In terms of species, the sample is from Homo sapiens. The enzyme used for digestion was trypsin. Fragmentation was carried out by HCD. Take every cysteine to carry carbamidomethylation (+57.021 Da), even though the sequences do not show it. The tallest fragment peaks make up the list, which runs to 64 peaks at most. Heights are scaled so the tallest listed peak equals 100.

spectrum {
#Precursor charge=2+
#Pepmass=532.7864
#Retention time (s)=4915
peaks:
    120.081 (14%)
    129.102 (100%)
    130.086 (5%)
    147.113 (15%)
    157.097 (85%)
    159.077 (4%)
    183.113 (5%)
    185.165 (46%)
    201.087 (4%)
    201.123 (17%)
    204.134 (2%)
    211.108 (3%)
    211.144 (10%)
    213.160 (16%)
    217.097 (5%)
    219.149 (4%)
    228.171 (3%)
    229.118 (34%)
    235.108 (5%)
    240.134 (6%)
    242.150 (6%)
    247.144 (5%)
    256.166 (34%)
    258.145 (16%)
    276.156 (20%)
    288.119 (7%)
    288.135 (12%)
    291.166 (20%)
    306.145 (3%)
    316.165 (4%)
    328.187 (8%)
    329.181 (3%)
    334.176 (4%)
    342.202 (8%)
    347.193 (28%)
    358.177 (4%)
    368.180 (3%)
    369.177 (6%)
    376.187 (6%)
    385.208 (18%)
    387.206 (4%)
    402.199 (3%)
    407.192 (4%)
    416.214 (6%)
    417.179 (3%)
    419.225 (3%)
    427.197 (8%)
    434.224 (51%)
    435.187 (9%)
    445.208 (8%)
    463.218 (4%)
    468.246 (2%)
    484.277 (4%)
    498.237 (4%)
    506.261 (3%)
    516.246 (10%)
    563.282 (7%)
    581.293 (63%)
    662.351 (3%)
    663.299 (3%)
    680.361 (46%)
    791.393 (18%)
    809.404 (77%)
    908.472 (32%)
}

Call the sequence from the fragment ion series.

For the precursor at m/z 532.7864 in charge state 2+, the neutral mass is 1063.558 Da.

Stepping through the y ions from the C-terminus, beginning from water plus a proton (19.018):
y1 147.113: +128.095 = K
y2 276.156: +129.043 = E
y3 347.193: +71.037 = A
y4 434.224: +87.031 = S
y5 581.293: +147.069 = F
y6 680.361: +99.068 = V
y7 809.404: +129.043 = E
y8 908.472: +99.068 = V
Subtract the last y ion from the whole peptide (MH+): 156.09 = a gap that could be R, or G + V

The b series is read from the N-terminus and starts from a proton (1.007):
b? 157.097: +156.090 = a gap that could be R, or G + V
b? 256.166: +99.069 = V
b? 385.208: +129.042 = E
b? 484.277: +99.069 = V

The steps fix <gap 156.090>VEVFSAEK, where a mass stands for residues that they leave open.

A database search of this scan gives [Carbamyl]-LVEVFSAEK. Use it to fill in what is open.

Gap 156.090 -> [Carbamyl]-L (156.090)
Total: 1063.555 Da calculated, 1063.558 Da from the precursor.

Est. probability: 99%
Annotation:
120.081 → imm. F
129.102 → a1
130.086 → y1-NH3
147.113 → y1
157.097 → b1
159.077 → internal SA
201.087 → internal AE
201.123 → internal VE-CO
211.108 → internal VE-H2O
217.097 → internal FS-H2O
219.149 → internal VF-CO
228.171 → a2
229.118 → internal VE
235.108 → internal FS
247.144 → internal VF
256.166 → b2
258.145 → y2-H2O
276.156 → y2
288.119 → internal SAE
288.135 → internal FSA-H2O
306.145 → internal FSA
316.165 → internal VFS-H2O
328.187 → internal VEV
329.181 → y3-H2O
334.176 → internal VFS
347.193 → y3
358.177 → internal EVF-H2O
376.187 → internal EVF
385.208 → b3
416.214 → y4-H2O
434.224 → y4
435.187 → internal FSAE
463.218 → internal EVFS
484.277 → b4
563.282 → y5-H2O
581.293 → y5
662.351 → y6-H2O
680.361 → y6
791.393 → y7-H2O
809.404 → y7
908.472 → y8